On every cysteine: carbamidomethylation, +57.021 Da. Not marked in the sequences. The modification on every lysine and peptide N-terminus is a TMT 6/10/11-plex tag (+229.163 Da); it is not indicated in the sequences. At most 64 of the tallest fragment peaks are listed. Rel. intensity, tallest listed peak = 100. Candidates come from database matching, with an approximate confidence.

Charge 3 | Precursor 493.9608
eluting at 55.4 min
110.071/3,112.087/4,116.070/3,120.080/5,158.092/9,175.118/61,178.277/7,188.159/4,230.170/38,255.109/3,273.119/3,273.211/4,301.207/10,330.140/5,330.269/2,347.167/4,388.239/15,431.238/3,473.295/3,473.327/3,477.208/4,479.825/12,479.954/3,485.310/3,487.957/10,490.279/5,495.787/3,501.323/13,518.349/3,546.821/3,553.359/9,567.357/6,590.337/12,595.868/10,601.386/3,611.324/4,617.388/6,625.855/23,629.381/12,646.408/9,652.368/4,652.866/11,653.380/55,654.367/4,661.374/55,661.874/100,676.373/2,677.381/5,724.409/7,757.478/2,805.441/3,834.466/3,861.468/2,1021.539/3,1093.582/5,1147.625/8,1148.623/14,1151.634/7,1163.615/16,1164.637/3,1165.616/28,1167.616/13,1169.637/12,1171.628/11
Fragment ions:
y(1): 175.118
y(3): 347.167
y(6) 2+: 490.279
y(7) 2+: 546.821
y(8) 2+: 590.337
b(1): 301.207
b(2): 388.239
b(3): 501.323
b(4): 629.381
b(6) 2+: 567.357
b(7) 2+: 595.868
b(8) 2+: 653.380
y(1)-NH3: 158.092
y(2)-NH3: 273.119
y(3)-NH3: 330.140
y(4)-NH3: 477.208
y(5)-NH3: 834.466
b(5)-NH3 2+: 485.310
a(1): 273.211
a(3): 473.327
a(4): 601.386
p-H2O 3+: 487.957
KFGD internal: 677.381
immonium R-NH3: 112.087
immonium F: 120.080
whole tag: 230.170
Peptide: ASLQKFGDR
Confidence: 0.99
Modifications: only the fixed ones
Error: -0.4 ppm
Share of listed intensity explained: 43%
Bond coverage: 7 of 8
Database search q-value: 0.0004
Source protein: Albumin (ALB, P49822)
Residues: 225-233
Observed mass: 1478.861 Da
Termini: one end was not made by the enzyme
Order not shown by the fragments: K5-F6

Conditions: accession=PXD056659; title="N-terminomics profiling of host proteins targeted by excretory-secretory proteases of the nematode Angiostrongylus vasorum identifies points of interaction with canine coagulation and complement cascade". The study covers Canis lupus familiaris and Angiostrongylus vasorum. Experimental condition: material: serum; health: healthy; tmt channels: Angiostrongylus vasorum ESP-treated and PBS control, 5 dogs each; extract: post-polymer N-terminal peptides (TAILS). The proteins had been digested by trypsin. Fragmentation: HCD; instrument: Orbitrap Fusion Lumos.